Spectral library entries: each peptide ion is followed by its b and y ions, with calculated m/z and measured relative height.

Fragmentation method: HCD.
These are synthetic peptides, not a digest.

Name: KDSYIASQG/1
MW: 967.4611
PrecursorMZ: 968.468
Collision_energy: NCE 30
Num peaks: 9
244.129 71 b2
291.130 12 y3
331.161 26 b3
475.251 20 y5
494.225 46 b4
607.309 99 b5
678.346 100 b6
765.378 51 b7
893.436 31 b8

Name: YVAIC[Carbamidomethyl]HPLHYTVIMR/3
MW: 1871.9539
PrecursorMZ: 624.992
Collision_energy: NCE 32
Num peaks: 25
175.119 10 y1
263.139 43 b2
306.159 3 y2
334.176 17 b3
419.243 5 y3
460.245 11 y7++
516.787 2 y8++
518.312 5 y4
546.276 1 b9++
565.313 18 y9++
619.360 15 y5
633.842 17 y10++
713.858 30 y11++
770.400 15 y12++
782.423 21 y6
784.408 1 b13++
805.918 100 y13++
855.453 12 y14++
919.482 16 y7
954.487 1 b8
1032.566 7 y8
1091.546 1 b9
1129.619 69 y9
1266.678 5 y10
1426.708 2 y11

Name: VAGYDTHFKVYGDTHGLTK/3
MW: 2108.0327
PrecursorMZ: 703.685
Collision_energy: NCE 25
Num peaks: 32
147.113 3 y1
171.113 27 b2
228.134 8 b3
248.160 3 y2
361.245 1 y3
418.266 4 y4
496.246 2 y9++
506.225 2 b5
510.251 2 b9++
545.780 4 y10++
555.325 2 y5
559.785 8 b10++
609.828 3 y11++
641.317 6 b11++
656.373 6 y6
683.362 6 y12++
727.341 3 b13++
744.331 3 b7
751.891 6 y13++
771.400 2 y7
802.415 13 y14++
828.421 11 y8
846.394 3 b15++
859.928 17 y15++
891.400 2 b8
941.460 11 y16++
969.971 100 y17++
991.484 13 y9
1005.489 45 y18++
1019.495 3 b9
1090.553 4 y10
1218.648 3 y11

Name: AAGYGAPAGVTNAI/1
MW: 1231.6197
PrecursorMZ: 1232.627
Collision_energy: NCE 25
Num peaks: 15
418.230 2 y4
420.188 3 b5
491.225 10 b6
588.278 4 b7
659.315 11 b8
716.336 7 b9
742.409 100 y8
813.446 8 y9
815.405 26 b10
870.468 8 y10
916.452 7 b11
1030.495 6 b12
1033.531 3 y11
1090.553 8 y12
1101.532 16 b13

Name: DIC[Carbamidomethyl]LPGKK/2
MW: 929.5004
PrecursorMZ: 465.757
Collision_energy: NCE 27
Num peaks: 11
147.113 5 y1
229.118 22 b2
275.208 2 y2
332.229 3 y3
351.702 28 y6++
389.149 25 b3
408.244 15 y7++
429.282 66 y4
502.233 2 b4
542.366 25 y5
702.397 100 y6

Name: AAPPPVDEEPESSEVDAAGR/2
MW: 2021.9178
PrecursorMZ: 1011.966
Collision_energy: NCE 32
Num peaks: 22
143.081 1 b2
175.119 3 y1
232.140 1 y2
240.134 2 b3
303.178 2 y3
337.187 2 b4
374.215 18 y4
489.242 2 y5
588.310 3 y6
804.385 3 y8
843.876 11 y16++
891.417 6 y9
892.403 90 y17++
940.929 100 y18++
1020.459 2 y10
1117.512 34 y11
1246.555 8 y12
1375.597 12 y13
1490.624 8 y14
1589.693 2 y15
1686.745 17 y16
1783.798 7 y17

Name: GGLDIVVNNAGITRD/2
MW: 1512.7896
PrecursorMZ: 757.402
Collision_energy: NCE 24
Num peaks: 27
228.134 8 b3
290.146 9 y2
343.161 56 b4
391.194 33 y3
456.245 53 b5
480.249 1 y9++
504.278 7 y4
529.783 4 y10++
555.314 44 b6
561.299 28 y5
586.325 4 y11++
632.336 19 y6
643.839 4 y12++
654.382 21 b7
690.883 9 b14++
746.379 26 y7
768.425 4 b8
860.422 75 y8
882.468 4 b9
953.505 6 b10
959.490 100 y9
1010.527 2 b11
1058.559 81 y10
1123.611 5 b12
1171.643 12 y11
1224.658 1 b13
1286.670 6 y12

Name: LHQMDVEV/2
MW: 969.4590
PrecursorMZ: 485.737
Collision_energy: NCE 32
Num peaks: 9
118.086 81 y1
247.129 8 y2
251.150 54 b2
313.142 12 b5++
379.209 49 b3
510.249 14 b4
625.276 100 b5
724.345 67 b6
853.387 28 b7